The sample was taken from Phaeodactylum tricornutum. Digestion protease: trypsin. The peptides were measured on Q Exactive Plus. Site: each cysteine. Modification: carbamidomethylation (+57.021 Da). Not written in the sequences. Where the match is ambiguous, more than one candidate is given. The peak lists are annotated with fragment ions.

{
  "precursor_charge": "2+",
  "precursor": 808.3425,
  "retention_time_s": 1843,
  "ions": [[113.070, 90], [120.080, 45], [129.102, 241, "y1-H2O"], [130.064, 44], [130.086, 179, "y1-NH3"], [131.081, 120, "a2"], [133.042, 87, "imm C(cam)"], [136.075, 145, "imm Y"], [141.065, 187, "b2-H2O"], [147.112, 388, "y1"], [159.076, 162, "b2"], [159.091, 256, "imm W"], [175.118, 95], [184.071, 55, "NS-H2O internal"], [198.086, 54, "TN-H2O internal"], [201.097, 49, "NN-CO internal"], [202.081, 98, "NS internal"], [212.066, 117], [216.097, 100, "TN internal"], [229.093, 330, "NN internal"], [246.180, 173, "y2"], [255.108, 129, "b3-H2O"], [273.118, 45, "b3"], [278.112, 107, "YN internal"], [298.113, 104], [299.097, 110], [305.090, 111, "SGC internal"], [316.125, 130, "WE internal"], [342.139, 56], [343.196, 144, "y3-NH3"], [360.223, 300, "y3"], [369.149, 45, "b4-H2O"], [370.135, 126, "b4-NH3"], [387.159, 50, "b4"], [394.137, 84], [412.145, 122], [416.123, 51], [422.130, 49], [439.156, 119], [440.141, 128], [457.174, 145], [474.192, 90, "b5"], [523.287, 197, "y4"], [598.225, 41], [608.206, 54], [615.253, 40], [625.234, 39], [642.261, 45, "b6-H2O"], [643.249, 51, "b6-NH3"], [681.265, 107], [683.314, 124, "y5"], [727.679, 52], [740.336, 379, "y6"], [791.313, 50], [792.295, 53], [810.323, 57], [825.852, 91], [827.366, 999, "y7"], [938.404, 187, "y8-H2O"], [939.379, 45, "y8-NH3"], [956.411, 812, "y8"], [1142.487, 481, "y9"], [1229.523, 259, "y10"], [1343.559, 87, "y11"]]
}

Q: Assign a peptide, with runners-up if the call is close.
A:
1) GTNNSWESGCYNVK | 99%

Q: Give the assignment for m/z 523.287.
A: m/z 523.287 is due to y4, that is, the last 4 residues (YNVK), charge 1+.

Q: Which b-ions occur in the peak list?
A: b2, b3, b4 and b5.

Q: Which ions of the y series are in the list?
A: y1, y2, y3, y4, y5, y6, y7, y8, y9, y10 and y11.